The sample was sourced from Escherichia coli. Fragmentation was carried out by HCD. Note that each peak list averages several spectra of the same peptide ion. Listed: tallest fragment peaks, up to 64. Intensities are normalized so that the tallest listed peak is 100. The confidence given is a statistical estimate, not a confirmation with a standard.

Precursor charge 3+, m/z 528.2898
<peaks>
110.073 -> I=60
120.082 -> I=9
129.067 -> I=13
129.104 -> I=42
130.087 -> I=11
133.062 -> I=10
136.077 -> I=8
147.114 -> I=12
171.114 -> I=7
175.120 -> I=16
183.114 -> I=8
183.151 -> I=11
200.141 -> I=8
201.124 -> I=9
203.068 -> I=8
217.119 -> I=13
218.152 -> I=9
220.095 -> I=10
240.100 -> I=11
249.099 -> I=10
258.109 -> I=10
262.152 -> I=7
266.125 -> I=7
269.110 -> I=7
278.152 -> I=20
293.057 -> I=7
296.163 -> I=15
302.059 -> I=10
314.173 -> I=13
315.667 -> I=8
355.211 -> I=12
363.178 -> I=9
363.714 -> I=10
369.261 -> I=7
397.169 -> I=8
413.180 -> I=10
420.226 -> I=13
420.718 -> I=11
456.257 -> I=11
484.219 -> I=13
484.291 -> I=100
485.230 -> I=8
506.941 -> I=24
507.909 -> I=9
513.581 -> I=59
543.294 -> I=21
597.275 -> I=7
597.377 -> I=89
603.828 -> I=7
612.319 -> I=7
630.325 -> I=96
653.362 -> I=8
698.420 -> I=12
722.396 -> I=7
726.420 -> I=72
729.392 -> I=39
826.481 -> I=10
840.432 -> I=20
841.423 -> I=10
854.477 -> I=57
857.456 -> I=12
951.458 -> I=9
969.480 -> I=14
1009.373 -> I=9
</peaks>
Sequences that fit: {"RLVDIEQVSSTHAK": "99%"}
PTMs: none
Calculated monoisotopic mass: 1581.8475 Da
Intensity explained: 68%
From protein: DNA-directed RNA polymerase subunit alpha (rpoA, P0A7Z4)
Taxon: Escherichia coli
Explained peaks:
  484.29 b4
  630.33 y6
  597.38 b5
  726.42 b6
  110.07 immonium H
  854.48 b7
  129.10 y1-H2O
  729.39 y7
  543.29 y5
  840.43 y8-NH3
  969.48 y9-NH3
  420.23 y8-H2O^2+
  698.42 a6
  857.46 y8
  355.21 y3
  147.11 y1
  456.26 y4
  240.10 int EQ-H2O
  130.09 y1-NH3
  420.72 y8-NH3^2+
  413.18 int SSTH
  258.11 int EQ
  363.71 b6^2+
  826.48 a7
  841.42 y8-NH3 iso1
  201.12 y2-NH3
  218.15 y2
  315.67 y6^2+
  200.14 y2-H2O
  369.26 b3
  612.32 y6-H2O